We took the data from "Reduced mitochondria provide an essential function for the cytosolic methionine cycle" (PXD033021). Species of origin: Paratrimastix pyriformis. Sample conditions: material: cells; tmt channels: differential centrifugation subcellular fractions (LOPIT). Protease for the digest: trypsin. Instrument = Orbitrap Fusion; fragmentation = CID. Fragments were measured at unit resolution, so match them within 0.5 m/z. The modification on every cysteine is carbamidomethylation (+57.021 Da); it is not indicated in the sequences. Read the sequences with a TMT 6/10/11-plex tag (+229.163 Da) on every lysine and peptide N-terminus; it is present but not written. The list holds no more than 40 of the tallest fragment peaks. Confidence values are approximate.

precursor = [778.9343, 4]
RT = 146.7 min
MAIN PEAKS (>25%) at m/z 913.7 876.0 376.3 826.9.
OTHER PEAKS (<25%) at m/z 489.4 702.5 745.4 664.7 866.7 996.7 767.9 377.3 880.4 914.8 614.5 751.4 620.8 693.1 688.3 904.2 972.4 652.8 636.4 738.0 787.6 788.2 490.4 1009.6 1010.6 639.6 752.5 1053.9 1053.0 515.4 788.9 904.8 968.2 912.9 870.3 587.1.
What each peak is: {"376.3": "y1", "489.4": "y2", "636.4": "y3", "751.4": "y4", "1009.6": "y6", "738.0": "b11^2", "787.6": "b12^2", "664.7": "b17^3", "702.5": "b18^3", "745.4": "b19^3", "752.5": "y4+i"}
Putative peptide: FLAQHHLVDAIVTTTGGIEEDFIK
Assignment confidence: firm
Chemical formula: C137[13C]8H228N32[15N]2O41
Theoretical neutral mass: 3111.7010 Da
Error: +2.3 ppm
Bond coverage: 9 of 23
Organism: Paratrimastix pyriformis
Neutral mass: 3111.708 Da
Order not shown by the fragments: F1-I11, T13-G17